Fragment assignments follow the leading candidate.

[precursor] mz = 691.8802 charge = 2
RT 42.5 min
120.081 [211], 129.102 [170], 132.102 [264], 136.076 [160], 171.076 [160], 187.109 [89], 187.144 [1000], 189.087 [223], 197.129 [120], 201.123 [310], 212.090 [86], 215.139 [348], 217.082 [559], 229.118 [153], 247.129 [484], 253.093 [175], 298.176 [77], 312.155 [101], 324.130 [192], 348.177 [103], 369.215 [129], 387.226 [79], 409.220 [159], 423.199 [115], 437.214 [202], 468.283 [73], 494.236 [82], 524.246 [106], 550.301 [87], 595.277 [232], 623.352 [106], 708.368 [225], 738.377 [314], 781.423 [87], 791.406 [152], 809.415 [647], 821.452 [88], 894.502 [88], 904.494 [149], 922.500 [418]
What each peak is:
- 132.102: y1 +L
- 247.129: y2 +D
- 348.177: y3 +T
- 215.139: b2 +TL
- 387.226: b4 +TA
- 623.352: b6 +VH
- 738.377: b7 +D
- 809.415: b8 +A
- 922.500: b9 +I
- 229.118: y2-H2O
- 197.129: b2-H2O
- 298.176: b3-H2O
- 369.215: b4-H2O
- 468.283: b5-H2O
- 791.406: b8-H2O
- 904.494: b9-H2O
- 187.144: a2
- 781.423: a8
- 894.502: a9
- 189.087: int. TD-CO
- 217.082: int. TD
- 253.093: int. HD
- 324.130: int. HDA
- 409.220: int. TAVH
- 423.199: int. AVHD
- 437.214: int. HDAI
Matches:
1. TLTAVHDAILTDL [0.99]
Mods: none
Chemical formula: C61H103N15O21
Theoretical neutral mass: 1381.7453 Da
Mass error: +0.4 ppm
Intensity explained: 75%
Cleavages seen: 9 of 12
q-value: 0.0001
Protein: 40S ribosomal protein S7 (AA0117_g4813, A0A177DCQ1)
Precursor neutral mass: 1381.746 Da
Peptide ends: one end was not made by the enzyme
Stretches of unproven order: T1-L2, T3-A4, V5-H6

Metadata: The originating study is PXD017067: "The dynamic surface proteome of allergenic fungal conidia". For digestion, trypsin was used. Instrument used: Q Exactive.